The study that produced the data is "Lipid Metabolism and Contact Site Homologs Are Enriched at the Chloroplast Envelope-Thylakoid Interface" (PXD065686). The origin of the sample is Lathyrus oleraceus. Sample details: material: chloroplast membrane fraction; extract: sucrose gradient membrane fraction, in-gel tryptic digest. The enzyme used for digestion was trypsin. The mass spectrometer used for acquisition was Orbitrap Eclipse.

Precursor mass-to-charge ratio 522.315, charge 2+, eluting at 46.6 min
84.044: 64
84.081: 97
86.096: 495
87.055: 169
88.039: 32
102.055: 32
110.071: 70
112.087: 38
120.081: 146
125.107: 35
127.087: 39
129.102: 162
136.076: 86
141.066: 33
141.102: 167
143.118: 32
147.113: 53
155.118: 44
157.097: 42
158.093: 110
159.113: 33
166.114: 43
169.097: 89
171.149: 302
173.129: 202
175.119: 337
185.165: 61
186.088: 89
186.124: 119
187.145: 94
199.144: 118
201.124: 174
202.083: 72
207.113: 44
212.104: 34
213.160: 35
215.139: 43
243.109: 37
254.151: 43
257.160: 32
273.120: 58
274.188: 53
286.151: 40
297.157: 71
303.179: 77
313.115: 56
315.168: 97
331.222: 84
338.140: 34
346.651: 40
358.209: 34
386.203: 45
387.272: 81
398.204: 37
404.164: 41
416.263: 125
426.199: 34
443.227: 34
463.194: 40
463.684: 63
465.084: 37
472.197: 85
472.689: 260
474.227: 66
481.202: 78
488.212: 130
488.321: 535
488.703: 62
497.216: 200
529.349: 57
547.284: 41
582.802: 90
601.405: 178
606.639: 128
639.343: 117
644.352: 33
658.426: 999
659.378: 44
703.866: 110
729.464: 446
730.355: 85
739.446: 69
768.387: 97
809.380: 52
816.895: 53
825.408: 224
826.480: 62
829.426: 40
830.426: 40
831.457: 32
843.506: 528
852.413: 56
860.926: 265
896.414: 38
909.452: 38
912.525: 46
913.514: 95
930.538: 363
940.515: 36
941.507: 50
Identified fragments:
mz,ion
175.119,y1
274.188,y2
387.272,y3
488.321,y4
601.405,y5
658.426,y6
729.464,y7
843.506,y8
930.538,y9
201.124,b2
315.168,b3
386.203,b4
443.227,b5
158.093,y1-NH3
257.160,y2-NH3
826.480,y8-NH3
912.525,y9-H2O
913.514,y9-NH3
297.157,b3-H2O
426.199,b5-NH3
639.343,b7-H2O
173.129,a2
358.209,a4
185.165,int. IV-CO
186.088,int. NA
187.145,int. IT-CO
202.083,int. SN
213.160,int. IV
215.139,int. IT
243.109,int. NAG
273.120,int. SNA
86.096,immonium L/I
87.055,immonium N
112.087,immonium R-NH3
Leading candidate: LSNAGITIVR
P(correct): 99%
Modifications: none
Molecular formula: C45H82N14O14
Calculated mass: 1042.6135 Da
Share of listed intensity explained: 53%
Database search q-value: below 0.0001
From protein: DNA-binding protein SMUBP-2 (KIW84_063217, A0A9D4WAK4)
Organism: Pisum sativum
Observed mass: 1042.615 Da